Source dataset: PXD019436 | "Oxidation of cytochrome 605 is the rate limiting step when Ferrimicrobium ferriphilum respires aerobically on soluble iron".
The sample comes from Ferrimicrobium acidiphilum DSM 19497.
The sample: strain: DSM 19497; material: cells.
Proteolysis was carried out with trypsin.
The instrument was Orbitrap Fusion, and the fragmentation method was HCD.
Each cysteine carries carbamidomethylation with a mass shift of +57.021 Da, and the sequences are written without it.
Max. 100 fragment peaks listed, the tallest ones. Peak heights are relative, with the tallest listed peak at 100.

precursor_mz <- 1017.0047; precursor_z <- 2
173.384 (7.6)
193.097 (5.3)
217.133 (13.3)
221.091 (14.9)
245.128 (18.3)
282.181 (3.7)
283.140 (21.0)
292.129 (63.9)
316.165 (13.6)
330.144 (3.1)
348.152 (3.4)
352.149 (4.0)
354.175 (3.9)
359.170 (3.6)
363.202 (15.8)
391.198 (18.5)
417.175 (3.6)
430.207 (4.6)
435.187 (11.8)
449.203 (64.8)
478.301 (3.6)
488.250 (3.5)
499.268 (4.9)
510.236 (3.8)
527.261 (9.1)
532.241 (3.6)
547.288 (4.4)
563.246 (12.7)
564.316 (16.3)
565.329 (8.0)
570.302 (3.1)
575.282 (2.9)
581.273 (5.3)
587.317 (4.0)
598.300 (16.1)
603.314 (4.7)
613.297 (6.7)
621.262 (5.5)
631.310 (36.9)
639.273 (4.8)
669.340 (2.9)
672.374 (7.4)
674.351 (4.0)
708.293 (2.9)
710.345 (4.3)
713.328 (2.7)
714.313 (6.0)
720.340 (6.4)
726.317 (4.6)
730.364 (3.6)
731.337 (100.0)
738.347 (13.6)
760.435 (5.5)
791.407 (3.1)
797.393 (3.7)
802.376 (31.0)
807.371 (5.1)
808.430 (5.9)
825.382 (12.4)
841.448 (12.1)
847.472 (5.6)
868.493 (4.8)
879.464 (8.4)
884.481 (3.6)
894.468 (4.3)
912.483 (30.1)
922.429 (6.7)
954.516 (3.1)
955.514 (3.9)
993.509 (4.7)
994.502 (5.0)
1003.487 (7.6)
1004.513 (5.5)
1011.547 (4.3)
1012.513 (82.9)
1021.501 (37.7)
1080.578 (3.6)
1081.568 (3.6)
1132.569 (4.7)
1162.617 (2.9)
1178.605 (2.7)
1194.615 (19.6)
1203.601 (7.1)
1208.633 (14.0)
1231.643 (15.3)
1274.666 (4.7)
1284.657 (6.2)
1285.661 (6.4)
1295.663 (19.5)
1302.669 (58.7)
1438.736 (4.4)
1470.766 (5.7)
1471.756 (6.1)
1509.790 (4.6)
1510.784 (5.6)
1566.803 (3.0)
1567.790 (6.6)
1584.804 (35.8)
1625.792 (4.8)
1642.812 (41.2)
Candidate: GYAVPSYSPVPLAPANPFAD - confident, 99%
Molecular formula: C96H137N21O28; Error: +0.3 ppm; Backbone bonds with an ion: 14 of 19; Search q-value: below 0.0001; Observed mass: 2031.995 Da; Cleavage: one end was not made by the enzyme
Labelled peaks:
193.097,a2
217.133,PF-CO internal
221.091,b2
245.128,PF internal
282.181,PLA internal
283.140,PAN internal
292.129,b3
316.165,PFA internal
352.149,y3
354.175,APAN internal
359.170,NPF internal
363.202,a4
391.198,b4
430.207,ANPF internal
435.187,PSYS internal
449.203,y4
478.301,PVPLA internal
488.250,b5
527.261,PANPF internal
532.241,PSYSP internal
547.288,a6
563.246,y5
564.316,PLAPAN internal
575.282,b6
598.300,PANPFA internal
631.310,PSYSPV internal
713.328,y7-H2O
714.313,y7-NH3
720.340,b7-H2O
731.337,y7
738.347,b7
802.376,y8
807.371,b8-H2O
825.382,b8
922.429,b9
993.509,a10
994.502,y10-H2O
1003.487,b10-H2O
1012.513,y10
1021.501,b10
1208.633,y12
1231.643,b12
1284.657,b13-H2O
1285.661,b13-H2O iso1
1295.663,y13
1302.669,b13
1470.766,b15
1566.803,b16-H2O
1567.790,b16-NH3
1584.804,b16
1625.792,y16-NH3
1642.812,y16